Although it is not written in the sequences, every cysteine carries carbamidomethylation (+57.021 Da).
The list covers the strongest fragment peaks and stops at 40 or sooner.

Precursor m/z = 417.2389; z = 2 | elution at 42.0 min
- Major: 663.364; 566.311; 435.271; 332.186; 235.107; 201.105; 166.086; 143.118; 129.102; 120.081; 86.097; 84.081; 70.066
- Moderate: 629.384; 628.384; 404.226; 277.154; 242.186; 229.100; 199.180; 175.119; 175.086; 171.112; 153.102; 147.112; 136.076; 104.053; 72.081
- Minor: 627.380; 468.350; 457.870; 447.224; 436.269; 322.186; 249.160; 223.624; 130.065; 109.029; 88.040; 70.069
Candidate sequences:
* GLPMLFR 98%
Chemical formula: C39H64N10O8S
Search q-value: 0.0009
Stretches of unproven order: G1-L2
Assignments:
70.066,Imm-P
86.097,Imm-L/I
104.053,Imm-M
120.081,Imm-F
143.118,a2
153.102,b2-H2O
171.112,b2
175.119,y1
201.105,int(PM-CO)
229.100,int(PM)
322.186,y2
332.186,y5(2+)
435.271,y3
566.311,y4
663.364,y5

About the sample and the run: Biological source: Nezara viridula. Conditions of this sample: material: salivary glands; sex and stage: mature female; extract: soluble protein extract, trypsin digest. Enzymatic digestion was performed using trypsin. Recorded on Q Exactive Plus.